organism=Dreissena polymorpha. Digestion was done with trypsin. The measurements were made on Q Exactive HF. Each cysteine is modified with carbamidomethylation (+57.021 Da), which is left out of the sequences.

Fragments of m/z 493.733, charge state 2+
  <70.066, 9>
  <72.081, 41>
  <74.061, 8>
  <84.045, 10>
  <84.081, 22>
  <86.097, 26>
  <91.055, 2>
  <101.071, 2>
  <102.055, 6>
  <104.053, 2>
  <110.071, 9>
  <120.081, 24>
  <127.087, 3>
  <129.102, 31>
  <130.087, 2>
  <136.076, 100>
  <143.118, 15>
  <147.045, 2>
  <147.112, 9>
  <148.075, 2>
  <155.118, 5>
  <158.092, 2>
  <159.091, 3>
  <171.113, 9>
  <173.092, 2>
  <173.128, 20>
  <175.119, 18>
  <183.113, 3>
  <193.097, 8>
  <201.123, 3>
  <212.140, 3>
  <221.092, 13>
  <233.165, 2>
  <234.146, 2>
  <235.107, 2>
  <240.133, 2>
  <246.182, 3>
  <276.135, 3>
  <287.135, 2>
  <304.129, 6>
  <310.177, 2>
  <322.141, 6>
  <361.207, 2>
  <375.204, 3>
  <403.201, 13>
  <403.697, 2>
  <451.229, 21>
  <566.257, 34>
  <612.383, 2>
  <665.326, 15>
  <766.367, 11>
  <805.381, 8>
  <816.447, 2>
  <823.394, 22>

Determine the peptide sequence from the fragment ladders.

Precursor: m/z 493.733; charge: 2+; neutral mass: 985.451 Da.

y series, C-terminal residue first, counted from water plus a proton (19.018):
y1 175.119: +156.101 = R
y3 451.229: +276.110 = a gap that may be E + F (this step gives no order)
y4 566.257: +115.028 = D
y5 665.326: +99.069 = V
y6 766.367: +101.041 = T
y7 823.394: +57.027 = G
Last y -> MH+ (whole peptide): 163.06 = Y

The b series is read from the N-terminus and starts from a proton (1.007):
b2 221.092: +220.085 = a gap that may be G + Y (this step gives no order)
b3 322.141: +101.049 = T

Putting the steps together: YGTVD[gap 276.110]R. This is not a full sequence.

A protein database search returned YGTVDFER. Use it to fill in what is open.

Gap 276.110 -> FE (276.111)
Its calculated mass is 985.451 Da, and the precursor gives 985.451.

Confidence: 99%
Matched peaks: imm Y at 136.08; imm V at 72.08; y4+ at 566.26; imm F at 120.08; y7+ at 823.39; y3+ at 451.23; int TV-CO at 173.13; y1+ at 175.12; y5+ at 665.33; b2+ at 221.09; b4-H2O+ at 403.20; y6+ at 766.37; imm E-H2O at 84.05; y7-H2O+ at 805.38; a2+ at 193.10; imm T at 74.06; b3+ at 322.14; imm E at 102.06; b3-H2O+ at 304.13; int TV at 201.12; int TV-H2O at 183.11; y2-NH3+ at 287.14; y1-NH3+ at 158.09